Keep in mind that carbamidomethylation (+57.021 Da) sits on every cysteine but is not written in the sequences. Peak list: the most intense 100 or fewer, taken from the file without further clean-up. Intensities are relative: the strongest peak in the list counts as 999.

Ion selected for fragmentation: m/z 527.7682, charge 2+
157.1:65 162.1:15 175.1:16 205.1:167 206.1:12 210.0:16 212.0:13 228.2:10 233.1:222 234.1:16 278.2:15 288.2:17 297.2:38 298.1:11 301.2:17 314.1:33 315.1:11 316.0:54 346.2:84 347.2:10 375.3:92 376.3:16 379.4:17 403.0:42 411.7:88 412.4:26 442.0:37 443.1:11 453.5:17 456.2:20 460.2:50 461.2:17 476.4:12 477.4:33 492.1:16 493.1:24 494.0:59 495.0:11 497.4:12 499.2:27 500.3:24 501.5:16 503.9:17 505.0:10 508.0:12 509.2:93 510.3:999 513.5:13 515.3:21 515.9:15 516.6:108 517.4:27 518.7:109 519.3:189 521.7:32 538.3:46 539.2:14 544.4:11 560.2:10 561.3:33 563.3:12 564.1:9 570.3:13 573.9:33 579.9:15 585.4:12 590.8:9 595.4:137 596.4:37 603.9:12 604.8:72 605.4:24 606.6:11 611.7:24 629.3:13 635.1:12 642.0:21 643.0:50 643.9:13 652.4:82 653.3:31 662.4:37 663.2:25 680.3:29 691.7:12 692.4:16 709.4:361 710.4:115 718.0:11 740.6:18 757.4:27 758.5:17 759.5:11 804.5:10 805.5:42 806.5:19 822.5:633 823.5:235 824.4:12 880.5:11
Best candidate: TMINGYSIR (99%)
Explained intensity: 50% | Backbone bonds with an ion: 6 of 8 | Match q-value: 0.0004 | Observed mass: 1053.522 Da | Stretches of unproven order: S7-R9
Annotated peaks: y3 +SIR at 375.3, y4 +Y at 538.3, y5 +G at 595.4, y6 +N at 709.4, y7 +I at 822.5, y7(2+) at 411.7, y8(2+) +M at 477.4, b2 +TM at 233.1, b3 +I at 346.2, b4 +N at 460.2, b6 +GY at 680.3, y1-H2O at 157.1, y7-NH3 at 805.5, b5-H2O at 499.2, b6-H2O at 662.4, a2 at 205.1, a6 at 652.4, parent-H2O(2+) at 518.7, y3 13C at 376.3, b4 13C at 461.2, y4 13C at 539.2, y5 13C at 596.4, y6 13C at 710.4, y7-NH3 13C at 806.5, y7 13C at 823.5

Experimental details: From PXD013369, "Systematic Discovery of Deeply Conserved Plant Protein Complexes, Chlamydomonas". Origin (species): Chlamydomonas reinhardtii. Sample conditions: run type: fraction series; strain: UTEX 2337 (cell wall-less); material: whole cells; extract: nuclear extract (CelLytic PN kit); method: size exclusion fractionation (BioSep-SEC-s4000), Orbitrap Fusion; fraction: 34. The protease here was trypsin. MS2 resolution: low (0.5 m/z tolerance).